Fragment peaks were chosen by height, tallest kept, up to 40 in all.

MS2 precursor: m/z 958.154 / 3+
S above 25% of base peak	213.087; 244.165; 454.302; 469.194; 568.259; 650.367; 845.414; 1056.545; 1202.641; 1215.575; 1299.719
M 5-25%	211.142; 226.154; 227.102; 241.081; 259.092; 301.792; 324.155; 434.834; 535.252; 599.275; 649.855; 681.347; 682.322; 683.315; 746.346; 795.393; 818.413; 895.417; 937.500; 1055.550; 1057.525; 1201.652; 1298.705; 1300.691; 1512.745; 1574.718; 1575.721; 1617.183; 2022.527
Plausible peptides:
#1 [Gln->pyro-Glu]-QVEEVLKQYDFPDPPEFQFVPLPK, 90%
PTMs: cyclisation to pyroglutamate on the N-terminus
Calculated mass: 2871.4371 Da
Bonds covered: 9 of 23
Protein's organism: Sordaria macrospora
Observed mass: 2871.440 Da
Residues whose order the peaks leave open: Q1-E4, K7-Q8, Y9-D10, F11-D13, P15-V20, P21-L22, P23-K24
Identified fragments: PL internal 211.142 | PD internal 213.087 | y2-H2O 226.154 | PE internal 227.102 | EE-H2O internal 241.081 | y2 244.165 | EE internal 259.092 | PPE internal 324.155 | y4 454.302 | b4 469.194 | KQYD internal 535.252 | b5 568.259 | y11^2 649.855 | b6 681.347 | PPEFQF internal 746.346 | b8 937.500 | y10 1201.652 | y20^2 1202.641 | b10 1215.575 | y11 1298.705 | b13 1574.718 | b13+i 1575.721

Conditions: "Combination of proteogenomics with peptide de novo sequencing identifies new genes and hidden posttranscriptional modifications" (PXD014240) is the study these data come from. This sample is of Sordaria macrospora origin. Conditions of this sample: strain: R19027 (wild type); genotype: wild type; genome: PRJNA391581; material: mycelium; time: 7 days; medium: BMM liquid medium; method: trypsin digestion, pH 8. The protein sample was treated with trypsin for digestion.